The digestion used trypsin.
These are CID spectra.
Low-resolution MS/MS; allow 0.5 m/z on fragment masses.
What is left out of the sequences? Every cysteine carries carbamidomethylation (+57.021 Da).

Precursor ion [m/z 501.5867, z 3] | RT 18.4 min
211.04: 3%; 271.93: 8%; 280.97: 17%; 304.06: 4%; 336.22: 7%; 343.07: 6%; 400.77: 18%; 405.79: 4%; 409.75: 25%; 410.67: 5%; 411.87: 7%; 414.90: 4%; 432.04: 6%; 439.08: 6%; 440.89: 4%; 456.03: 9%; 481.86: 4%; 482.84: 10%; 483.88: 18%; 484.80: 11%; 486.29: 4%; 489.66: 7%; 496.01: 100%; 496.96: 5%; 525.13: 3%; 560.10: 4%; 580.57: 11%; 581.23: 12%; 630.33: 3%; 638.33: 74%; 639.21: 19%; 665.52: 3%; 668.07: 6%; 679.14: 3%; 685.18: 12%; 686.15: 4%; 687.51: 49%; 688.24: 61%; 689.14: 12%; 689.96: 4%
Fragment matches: 211.04: b2-NH3+, 280.97: y4++, 304.06: y2+, 343.07: b3+, 400.77: y6-H2O++ or b10+++, 409.75: y6++, 432.04: y3+, 439.08: b4-NH3+, 456.03: b4+, 560.10: y4+, 581.23: y9++, 638.33: y10++, 685.18: b6+, 686.15: b6+ 13C, 688.24: y11++, 689.14: y5+, 689.96: y5+ 13C
Best candidate: KVDINDEEQKER 99%
Mods: none | Formula: C61H103N19O25 | Calculated monoisotopic mass: 1501.7372 Da | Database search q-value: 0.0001 | Measured neutral mass: 1501.738 Da